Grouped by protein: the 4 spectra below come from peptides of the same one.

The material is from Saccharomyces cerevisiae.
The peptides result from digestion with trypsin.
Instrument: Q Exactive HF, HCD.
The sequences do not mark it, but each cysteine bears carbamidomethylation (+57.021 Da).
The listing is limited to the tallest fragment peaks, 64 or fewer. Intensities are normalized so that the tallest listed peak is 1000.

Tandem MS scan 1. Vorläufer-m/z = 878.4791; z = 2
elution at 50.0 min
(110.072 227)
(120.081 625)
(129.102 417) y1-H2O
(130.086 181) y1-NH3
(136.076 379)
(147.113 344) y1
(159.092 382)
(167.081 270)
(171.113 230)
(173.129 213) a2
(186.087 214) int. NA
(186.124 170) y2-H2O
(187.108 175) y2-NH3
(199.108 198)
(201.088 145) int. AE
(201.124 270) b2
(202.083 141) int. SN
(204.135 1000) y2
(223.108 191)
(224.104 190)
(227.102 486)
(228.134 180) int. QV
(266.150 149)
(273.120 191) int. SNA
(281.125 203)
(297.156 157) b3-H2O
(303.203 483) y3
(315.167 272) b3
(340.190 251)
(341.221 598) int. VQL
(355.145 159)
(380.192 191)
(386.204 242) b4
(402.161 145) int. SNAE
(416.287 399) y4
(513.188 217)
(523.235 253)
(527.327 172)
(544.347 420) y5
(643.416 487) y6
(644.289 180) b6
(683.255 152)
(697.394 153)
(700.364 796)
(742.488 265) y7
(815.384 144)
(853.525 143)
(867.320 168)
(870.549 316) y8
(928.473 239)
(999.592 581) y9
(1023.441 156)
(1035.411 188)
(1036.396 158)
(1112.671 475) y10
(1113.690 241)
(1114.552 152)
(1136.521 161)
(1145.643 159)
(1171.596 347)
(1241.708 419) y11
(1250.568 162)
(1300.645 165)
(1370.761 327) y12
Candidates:
1) LSNAEELEQVVQLVGK (confidence 99%)

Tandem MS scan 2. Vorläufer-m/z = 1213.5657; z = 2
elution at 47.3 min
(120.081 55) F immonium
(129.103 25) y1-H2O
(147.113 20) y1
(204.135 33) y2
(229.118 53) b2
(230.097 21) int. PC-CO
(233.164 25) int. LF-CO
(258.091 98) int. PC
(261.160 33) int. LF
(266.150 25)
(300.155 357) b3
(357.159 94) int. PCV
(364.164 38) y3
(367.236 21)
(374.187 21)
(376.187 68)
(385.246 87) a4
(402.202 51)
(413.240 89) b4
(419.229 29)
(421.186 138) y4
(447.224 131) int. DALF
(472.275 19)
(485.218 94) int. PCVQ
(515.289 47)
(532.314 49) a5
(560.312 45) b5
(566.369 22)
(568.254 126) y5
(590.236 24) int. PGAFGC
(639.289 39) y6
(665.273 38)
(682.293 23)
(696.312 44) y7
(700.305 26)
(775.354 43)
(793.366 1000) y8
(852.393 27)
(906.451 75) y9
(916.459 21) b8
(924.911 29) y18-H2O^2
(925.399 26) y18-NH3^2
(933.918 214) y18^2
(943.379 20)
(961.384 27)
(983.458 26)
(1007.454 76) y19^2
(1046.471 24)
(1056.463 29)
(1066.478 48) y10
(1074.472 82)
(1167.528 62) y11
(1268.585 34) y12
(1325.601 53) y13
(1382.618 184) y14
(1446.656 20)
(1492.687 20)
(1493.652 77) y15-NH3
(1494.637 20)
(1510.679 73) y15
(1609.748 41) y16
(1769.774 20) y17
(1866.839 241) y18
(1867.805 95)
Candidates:
1) LDALFPCVQGGTTCIPGAFGCGK (confidence 99%)

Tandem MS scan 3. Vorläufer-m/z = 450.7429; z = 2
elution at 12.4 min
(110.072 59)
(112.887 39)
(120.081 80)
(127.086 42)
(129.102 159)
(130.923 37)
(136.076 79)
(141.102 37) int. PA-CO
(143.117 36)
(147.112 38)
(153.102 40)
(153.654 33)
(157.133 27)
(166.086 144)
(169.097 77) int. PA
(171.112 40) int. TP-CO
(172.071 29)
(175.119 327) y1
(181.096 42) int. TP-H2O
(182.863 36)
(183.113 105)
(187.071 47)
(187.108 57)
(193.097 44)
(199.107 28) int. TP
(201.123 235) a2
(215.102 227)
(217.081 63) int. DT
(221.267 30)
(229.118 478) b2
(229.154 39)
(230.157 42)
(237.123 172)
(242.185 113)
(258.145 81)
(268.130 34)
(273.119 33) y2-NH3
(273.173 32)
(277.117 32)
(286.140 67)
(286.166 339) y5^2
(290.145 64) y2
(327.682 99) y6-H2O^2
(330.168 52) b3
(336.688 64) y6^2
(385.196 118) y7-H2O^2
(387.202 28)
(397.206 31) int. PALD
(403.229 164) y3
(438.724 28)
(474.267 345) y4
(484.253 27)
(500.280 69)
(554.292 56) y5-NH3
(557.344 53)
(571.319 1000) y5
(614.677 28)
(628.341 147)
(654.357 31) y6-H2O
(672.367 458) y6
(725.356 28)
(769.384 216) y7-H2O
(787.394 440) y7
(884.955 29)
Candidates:
1) IDTPALDR (confidence 99%)

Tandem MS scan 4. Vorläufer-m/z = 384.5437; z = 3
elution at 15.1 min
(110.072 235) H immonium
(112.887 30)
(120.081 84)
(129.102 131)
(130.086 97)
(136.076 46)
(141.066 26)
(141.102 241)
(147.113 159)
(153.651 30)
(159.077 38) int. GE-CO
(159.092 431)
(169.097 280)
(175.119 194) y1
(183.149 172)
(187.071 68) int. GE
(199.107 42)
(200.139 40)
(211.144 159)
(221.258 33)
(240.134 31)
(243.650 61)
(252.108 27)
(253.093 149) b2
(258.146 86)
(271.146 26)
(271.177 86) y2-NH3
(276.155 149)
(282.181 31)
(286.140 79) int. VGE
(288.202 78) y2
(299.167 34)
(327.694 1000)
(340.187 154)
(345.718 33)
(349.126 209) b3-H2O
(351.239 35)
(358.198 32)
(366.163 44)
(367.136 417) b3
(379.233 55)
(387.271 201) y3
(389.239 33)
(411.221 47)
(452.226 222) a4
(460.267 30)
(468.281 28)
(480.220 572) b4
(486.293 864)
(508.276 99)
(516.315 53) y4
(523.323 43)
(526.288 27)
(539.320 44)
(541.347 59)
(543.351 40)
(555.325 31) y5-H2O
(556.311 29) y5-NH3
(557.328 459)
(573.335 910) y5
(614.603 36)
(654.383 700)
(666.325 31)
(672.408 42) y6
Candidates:
1) HDNLVGEVIR (confidence 99%)

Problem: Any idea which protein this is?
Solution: V-type proton ATPase catalytic subunit A (VMA1, P17255).

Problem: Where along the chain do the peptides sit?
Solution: HDNLVGEVIR (54-63), IDTPALDR (129-136), LDALFPCVQGGTTCIPGAFGCGK (241-263), LSNAEELEQVVQLVGK (944-959).

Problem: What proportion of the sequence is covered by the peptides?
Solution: 57 of 1071 residues; coverage 5%.